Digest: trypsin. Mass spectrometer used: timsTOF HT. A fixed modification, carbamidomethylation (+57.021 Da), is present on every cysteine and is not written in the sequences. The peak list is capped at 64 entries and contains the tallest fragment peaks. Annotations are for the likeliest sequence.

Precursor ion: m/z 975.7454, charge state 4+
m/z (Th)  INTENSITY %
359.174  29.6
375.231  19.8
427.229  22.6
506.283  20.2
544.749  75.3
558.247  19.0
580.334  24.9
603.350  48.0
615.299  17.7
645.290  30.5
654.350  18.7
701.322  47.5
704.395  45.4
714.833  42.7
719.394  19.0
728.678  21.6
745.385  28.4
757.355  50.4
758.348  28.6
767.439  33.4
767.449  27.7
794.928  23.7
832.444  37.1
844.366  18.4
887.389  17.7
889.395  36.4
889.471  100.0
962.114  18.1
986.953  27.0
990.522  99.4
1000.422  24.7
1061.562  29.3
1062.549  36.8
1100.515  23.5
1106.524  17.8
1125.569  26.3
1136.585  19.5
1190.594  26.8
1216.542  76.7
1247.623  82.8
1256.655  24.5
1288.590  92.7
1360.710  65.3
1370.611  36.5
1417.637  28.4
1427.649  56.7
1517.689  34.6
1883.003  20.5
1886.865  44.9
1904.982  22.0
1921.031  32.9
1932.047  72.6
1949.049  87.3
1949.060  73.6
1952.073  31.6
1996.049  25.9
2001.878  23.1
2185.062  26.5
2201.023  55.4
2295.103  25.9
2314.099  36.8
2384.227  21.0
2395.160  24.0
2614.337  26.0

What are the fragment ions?
889.471: y8+
990.522: y9+
1247.623: y12+
1216.542: b11+
1360.710: y13+
1427.649: b14-H2O+
603.350: y5+
701.322: b6+
704.395: y6+
1886.865: b18+
832.444: y7+
1370.611: b13-H2O+
889.395: b8+
359.174: b3+
1061.562: y10+
758.348: b7+
1190.594: y11+
1996.049: y19-H2O+
2295.103: b22-H2O+
1000.422: b9-NH3+
1256.655: y24++
2395.160: b23-NH3+
427.229: internal INQA
2384.227: y22+
1883.003: y18-NH3+
375.231: y3+
615.299: y12-H2O++

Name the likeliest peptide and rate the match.
VQMVNEGMQAQATGAEQINQALVQLGEATGQTVESLR (confidence 0.99)

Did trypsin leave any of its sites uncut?
No missed sites.

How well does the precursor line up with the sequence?
Theory gives m/z 975.7361; the error is then +9.5 ppm.